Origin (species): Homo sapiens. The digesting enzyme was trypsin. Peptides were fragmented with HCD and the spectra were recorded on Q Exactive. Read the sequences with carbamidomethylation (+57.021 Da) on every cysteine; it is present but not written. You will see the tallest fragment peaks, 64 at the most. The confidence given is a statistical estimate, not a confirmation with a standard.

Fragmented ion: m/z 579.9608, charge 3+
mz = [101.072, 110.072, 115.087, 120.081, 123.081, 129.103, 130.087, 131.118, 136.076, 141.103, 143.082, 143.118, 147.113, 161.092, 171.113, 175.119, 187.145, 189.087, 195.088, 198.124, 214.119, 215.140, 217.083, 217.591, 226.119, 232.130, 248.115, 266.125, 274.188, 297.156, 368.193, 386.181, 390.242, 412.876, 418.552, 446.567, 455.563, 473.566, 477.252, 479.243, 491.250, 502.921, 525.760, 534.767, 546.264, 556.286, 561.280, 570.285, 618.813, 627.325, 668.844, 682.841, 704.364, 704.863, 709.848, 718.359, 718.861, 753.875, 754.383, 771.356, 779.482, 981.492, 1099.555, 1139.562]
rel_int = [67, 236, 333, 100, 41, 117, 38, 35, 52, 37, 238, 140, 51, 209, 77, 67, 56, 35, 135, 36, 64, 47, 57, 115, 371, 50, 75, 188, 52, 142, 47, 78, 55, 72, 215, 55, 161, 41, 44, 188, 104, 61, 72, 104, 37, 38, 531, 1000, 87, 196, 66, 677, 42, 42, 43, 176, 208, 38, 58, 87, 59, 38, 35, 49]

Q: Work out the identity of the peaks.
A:
- y2 +AA, 161.092
- y3 +A, 232.130
- b2 +HG, 195.088
- b3 +A, 266.125
- b8, 771.356
- b8++, 386.181
- b10 +PI, 981.492
- b10++, 491.250
- b11++ +S, 534.767
- b12 +A, 1139.562
- b12++, 570.285
- b13++ +P, 618.813
- b14++ +Q, 682.841
- b15++ +A, 718.359
- b16++ +A, 753.875
- y2-H2O, 143.082
- y3-H2O, 214.119
- b3-H2O, 248.115
- b11-H2O++, 525.760
- b12-H2O++, 561.280
- b15-NH3++, 709.848
- internal PQ-CO, 198.124
- internal PQ, 226.119
- internal APQ, 297.156
- internal APQA, 368.193
- imm Q, 101.072
- imm H, 110.072
- b15++ iso1, 718.861

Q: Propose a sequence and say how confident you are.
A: HGAPSPSHPISAPQAAAAA 99%

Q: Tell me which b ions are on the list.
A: b2, b3, b8, b10, b11, b12, b13, b14, b15 and b16.

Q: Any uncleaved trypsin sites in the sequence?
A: None.

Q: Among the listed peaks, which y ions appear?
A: y2 and y3.

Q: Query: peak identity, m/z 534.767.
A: m/z 534.767 corresponds to b11++, i.e. the first 11 residues (HGAPSPSHPIS), charge 2+.